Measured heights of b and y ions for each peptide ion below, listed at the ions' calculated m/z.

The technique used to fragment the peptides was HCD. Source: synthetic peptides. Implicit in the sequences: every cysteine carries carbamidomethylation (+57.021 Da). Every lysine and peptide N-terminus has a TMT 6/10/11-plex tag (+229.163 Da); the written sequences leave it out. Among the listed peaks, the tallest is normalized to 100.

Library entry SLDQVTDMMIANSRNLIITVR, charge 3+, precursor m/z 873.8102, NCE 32
175.119  70.0 [y1] | 317.202  20.0 [b1] | 375.235  10.0 [y3] | 430.286  10.0 [b2] | 488.319  10.0 [y4] |
545.313  70.0 [b3] | 673.372  30.0 [b4] | 772.440  20.0 [b5] | 816.458  100.0 [y14++] | 828.530  10.0 [y7] |
924.495  10.0 [y16++] | 988.515  70.0 [b7] | 1010.014  20.0 [b16++] | 1038.059  60.0 [y18++] | 1066.556  30.0 [b17++] |
1095.572  20.0 [y19++] | 1119.555  20.0 [b8] | 1123.098  20.0 [b18++] | 1152.114  20.0 [y20++] | 1173.622  10.0 [b19++] |
1223.156  20.0 [b20++] | 1250.596  20.0 [b9]

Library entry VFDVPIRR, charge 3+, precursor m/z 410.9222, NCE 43
166.114  1.0 [y2++] | 175.119  100.0 [y1] | 222.656  2.0 [y3++] | 271.182  67.0 [y4++] | 320.716  19.0 [y5++] |
329.239  67.0 [b1] | 331.220  3.0 [y2] | 444.304  5.0 [y3] | 451.764  1.0 [y7++] | 476.307  30.0 [b2] |
541.357  12.0 [y4] | 591.334  64.0 [b3] | 640.425  2.0 [y5] | 690.402  2.0 [b4]

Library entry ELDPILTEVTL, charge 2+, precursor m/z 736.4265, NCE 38
132.102  6.0 [y1] | 233.150  22.0 [y2] | 359.213  7.0 [b1] | 472.297  9.0 [b2] | 587.324  100.0 [b3] |
684.377  48.0 [b4] | 797.461  88.0 [b5] | 910.545  19.0 [b6] | 1011.592  7.0 [b7] | 1140.635  7.0 [b8]

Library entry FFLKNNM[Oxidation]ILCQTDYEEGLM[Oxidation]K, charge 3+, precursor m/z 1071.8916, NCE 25
376.276  2.7 [y1] | 523.311  1.4 [y2] | 693.417  4.1 [y4] | 741.931  4.1 [b8++] | 798.473  5.4 [b9++] |
822.459  2.7 [y5] | 878.488  2.7 [b10++] | 942.517  4.1 [b11++] | 951.502  2.7 [y6] | 993.041  4.1 [b12++] |
1050.555  100.0 [b13++] | 1114.565  4.1 [y7] | 1132.086  2.7 [b14++] | 1196.608  4.1 [b15++] | 1229.592  2.7 [y8] |
1261.129  4.1 [b16++] | 1289.640  1.4 [b17++] | 1330.640  2.7 [y9] | 1346.182  1.4 [b18++] | 1419.699  1.4 [b19++] |
1618.729  1.4 [y11]

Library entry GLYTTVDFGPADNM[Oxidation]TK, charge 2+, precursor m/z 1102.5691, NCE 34
287.192  28.0 [b1] | 376.276  55.0 [y1] | 400.276  59.0 [b2] | 477.323  29.0 [y2] | 563.339  58.0 [b3] |
624.359  5.0 [y3] | 664.387  40.0 [b4] | 738.402  28.0 [y4] | 765.434  48.0 [b5] | 853.429  5.0 [y5] |
864.503  31.0 [b6] | 924.466  1.0 [y6] | 979.530  100.0 [b7] | 1021.519  8.0 [y7] | 1078.540  12.0 [y8] |
1126.598  22.0 [b8] | 1183.620  15.0 [b9] | 1225.608  10.0 [y9] | 1340.635  5.0 [y10] | 1351.710  2.0 [b11] |
1439.704  2.0 [y11] | 1466.736  10.0 [b12] | 1580.779  2.0 [b13]